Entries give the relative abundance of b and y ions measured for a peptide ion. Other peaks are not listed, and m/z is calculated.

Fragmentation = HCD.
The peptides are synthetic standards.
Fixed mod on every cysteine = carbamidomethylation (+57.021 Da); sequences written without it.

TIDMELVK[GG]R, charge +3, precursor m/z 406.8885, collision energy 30
175.119 [41](y_1) 215.139 [31](b_2)
258.666 [4](y_3^2) 330.166 [40](b_3)
417.257 [75](y_2) 461.206 [7](b_4)
516.325 [100](y_3) 590.249 [9](b_5)
629.409 [74](y_4) 758.452 [76](y_5)
889.492 [5](y_6) 1004.519 [5](y_7)

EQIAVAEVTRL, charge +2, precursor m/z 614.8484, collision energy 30
258.108 [61](b_2) 288.203 [4](y_2)
371.193 [16](b_3) 389.251 [8](y_3)
442.230 [9](b_4) 488.319 [14](y_4)
541.298 [5](b_5) 617.362 [26](y_5)
688.399 [100](y_6) 787.467 [56](y_7)
858.504 [77](y_8) 971.588 [39](y_9)

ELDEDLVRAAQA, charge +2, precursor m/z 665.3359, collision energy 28
218.114 [49](y_2) 243.134 [35](b_2)
289.151 [11](y_3) 358.161 [18](b_3)
360.188 [5](y_4) 485.746 [4](b_8^2)
487.203 [8](b_4) 516.289 [94](y_5)
521.264 [12](b_9^2) 556.783 [9](b_10^2)
602.230 [14](b_5) 615.357 [74](y_6)
620.812 [9](b_11^2) 715.314 [11](b_6)
728.441 [51](y_7) 814.383 [5](b_7)
843.468 [70](y_8) 970.484 [20](b_8)
972.511 [39](y_9) 1041.521 [13](b_9)
1087.538 [100](y_10) 1112.558 [58](b_10)
1200.622 [3](y_11)

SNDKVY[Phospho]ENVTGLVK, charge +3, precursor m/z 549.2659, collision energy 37
147.113 [40](y_1) 202.082 [16](b_2)
246.181 [44](y_2) 317.109 [9](b_3)
359.265 [7](y_3) 394.155 [3](b_6^2)
416.287 [49](y_4) 445.204 [10](b_4)
517.334 [100](y_5) 544.273 [38](b_5)
616.403 [26](y_6) 665.344 [4](y_11^2)
722.858 [2](y_12^2) 730.446 [17](y_7)
787.302 [21](b_6) 859.488 [5](y_8)
916.345 [14](b_7) 1030.388 [17](b_8)
1102.518 [5](y_9) 1201.586 [3](y_10)

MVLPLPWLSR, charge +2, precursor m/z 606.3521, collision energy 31
175.119 [2](y_1) 231.116 [56](b_2)
262.151 [2](y_2) 329.687 [14](y_5^2)
344.200 [6](b_3) 386.229 [2](y_6^2)
434.756 [8](y_7^2) 491.298 [9](y_8^2)
561.314 [2](y_4) 658.367 [42](y_5)
771.451 [7](y_6) 868.504 [100](y_7)
981.588 [19](y_8) 1080.656 [3](y_9)

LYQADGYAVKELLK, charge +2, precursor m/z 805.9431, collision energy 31
147.113 [29](y_1) 260.197 [23](y_2)
277.155 [45](b_2) 373.281 [14](y_3)
405.213 [54](b_3) 476.250 [13](b_4)
502.324 [18](y_4) 510.808 [7](y_9^2)
568.322 [6](y_10^2) 591.277 [14](b_5)
603.840 [10](y_11^2) 619.806 [6](b_11^2)
630.419 [32](y_5) 667.869 [73](y_12^2)
729.487 [22](y_6) 749.401 [64](y_13^2)
800.524 [38](y_7) 811.362 [5](b_7)
882.399 [7](b_8) 963.587 [12](y_8)
981.468 [8](b_9) 1020.609 [66](y_9)
1135.636 [72](y_10) 1206.673 [100](y_11)
1238.605 [13](b_11) 1334.731 [32](y_12)
1351.689 [14](b_12) 1464.773 [7](b_13)
1497.795 [2](y_13)

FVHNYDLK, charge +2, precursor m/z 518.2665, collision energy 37
147.113 [80](y_1) 247.144 [4](b_2)
260.197 [100](y_2) 375.224 [11](y_3)
384.203 [40](b_3) 388.672 [1](b_6^2)
395.198 [29](y_6^2) 444.732 [4](y_7^2)
498.246 [10](b_4) 538.287 [15](y_4)
652.330 [26](y_5) 661.309 [7](b_5)
776.336 [11](b_6) 789.389 [24](y_6)
888.457 [3](y_7)

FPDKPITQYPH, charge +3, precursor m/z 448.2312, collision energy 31
156.077 [58](y_1) 245.128 [12](b_2)
253.130 [100](y_2) 416.193 [28](y_3)
428.222 [30](y_7^2) 492.269 [31](y_8^2)
544.251 [9](y_4) 549.783 [24](y_9^2)
585.303 [6](b_5) 598.309 [59](y_10^2)
645.299 [33](y_5) 698.387 [10](b_6)
758.383 [9](y_6) 799.435 [5](b_7)
855.436 [77](y_7) 983.531 [5](y_8)
1098.558 [4](y_9)

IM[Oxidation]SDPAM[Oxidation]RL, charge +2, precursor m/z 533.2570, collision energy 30
261.127 [50](b_2) 288.203 [4](y_2)
302.168 [6](y_5^2) 348.159 [7](b_3)
435.238 [3](y_3) 463.186 [18](b_4)
467.710 [12](b_8^2) 476.715 [24](y_8^2)
506.276 [3](y_4) 603.328 [100](y_5)
718.355 [13](y_6) 805.387 [89](y_7)
934.412 [1](b_8) 952.423 [16](y_8)

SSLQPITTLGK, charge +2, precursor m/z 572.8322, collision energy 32
147.113 [2](y_1) 175.071 [8](b_2)
204.134 [6](y_2) 288.155 [7](b_3)
317.218 [5](y_3) 365.229 [5](y_7^2)
416.214 [5](b_4) 418.266 [7](y_4)
519.314 [13](y_5) 632.398 [3](y_6)
729.451 [100](y_7) 857.509 [6](y_8)
970.593 [3](y_9)

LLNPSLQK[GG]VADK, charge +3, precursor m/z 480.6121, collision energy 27
147.113 [12](y_1) 227.175 [37](b_2)
262.140 [8](y_2) 333.177 [18](y_3)
341.218 [11](b_3) 401.725 [5](y_6^2)
432.245 [14](y_4) 458.267 [4](y_7^2)
501.783 [4](y_8^2) 550.309 [100](y_9^2)
607.330 [56](y_10^2) 663.872 [6](y_11^2)
674.383 [17](y_5) 802.442 [18](y_6)
915.526 [11](y_7) 1002.558 [11](y_8)
1099.611 [8](y_9)

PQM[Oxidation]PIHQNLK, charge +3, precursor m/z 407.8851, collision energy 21
147.113 [35](y_1) 226.119 [28](b_2)
260.197 [5](y_2) 320.182 [29](y_5^2)
360.679 [27](b_6^2) 373.154 [26](b_3)
374.240 [10](y_3) 424.708 [5](b_7^2)
425.251 [21](y_7^2) 470.207 [4](b_4)
481.729 [76](b_8^2) 498.768 [86](y_8^2)
502.298 [47](y_4) 538.271 [50](b_9^2)
562.798 [100](y_9^2) 583.291 [15](b_5)
639.357 [57](y_5) 849.494 [18](y_7)